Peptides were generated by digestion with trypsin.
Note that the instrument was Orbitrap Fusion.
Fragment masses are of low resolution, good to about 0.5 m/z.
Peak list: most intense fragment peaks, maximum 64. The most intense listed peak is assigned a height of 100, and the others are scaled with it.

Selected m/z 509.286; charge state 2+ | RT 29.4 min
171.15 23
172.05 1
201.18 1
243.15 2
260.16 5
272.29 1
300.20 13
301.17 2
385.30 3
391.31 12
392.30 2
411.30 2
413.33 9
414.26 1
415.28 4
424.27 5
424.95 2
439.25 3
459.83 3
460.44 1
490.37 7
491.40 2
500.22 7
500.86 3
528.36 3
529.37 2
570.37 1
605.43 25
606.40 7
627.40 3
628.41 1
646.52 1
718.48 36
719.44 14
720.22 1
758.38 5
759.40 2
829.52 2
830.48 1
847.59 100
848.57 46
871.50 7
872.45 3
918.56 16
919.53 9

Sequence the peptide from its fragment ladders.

The precursor appears at m/z 509.286 with charge 2+; its neutral mass is 1016.557 Da.

y series, reading in from the C-terminus, initial value water plus a proton (19.018):
y2 260.16: +241.14 = tentatively K/Q + L/I, order unknown
y3 391.31: +131.15 = M
y4 490.37: +99.06 = V
y5 605.43: +115.06 = D
y6 718.48: +113.05 = L/I
y7 847.59: +129.11 = E
y8 918.56: +70.97 = A
Delta mass, final y ion to intact peptide (MH+): 99.00 = V

b ions: N-terminus first, starting mass one proton (1.007):
b2 171.15: +170.14 = tentatively A + V, or G + L/I, order unknown
b3 300.20: +129.05 = E
b4 413.33: +113.13 = L/I
b5 528.36: +115.03 = D
b6 627.40: +99.04 = V
b7 758.38: +130.98 = M
b8 871.50: +113.12 = L/I
End of the b ladder to MH+ - H2O: 128.05 = K/Q

We match the spectrum to VAELDVMLK, calculated mass 1016.558 Da. The ladders do not distinguish L from I or K from Q.

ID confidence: 99%
Annotation:
260.16,y2
391.31,y3
490.37,y4
605.43,y5
718.48,y6
847.59,y7
424.27,y7²⁺
918.56,y8
459.83,y8²⁺
171.15,b2
300.20,b3
413.33,b4
528.36,b5
627.40,b6
758.38,b7
871.50,b8
415.28,y7-H2O²⁺
385.30,a4
392.30,y3 iso1
414.26,b4 iso1
491.40,y4 iso1
529.37,b5 iso1
606.40,y5 iso1
628.41,b6 iso1
719.44,y6 iso1
759.40,b7 iso1
848.57,y7 iso1
872.45,b8 iso1
919.53,y8 iso1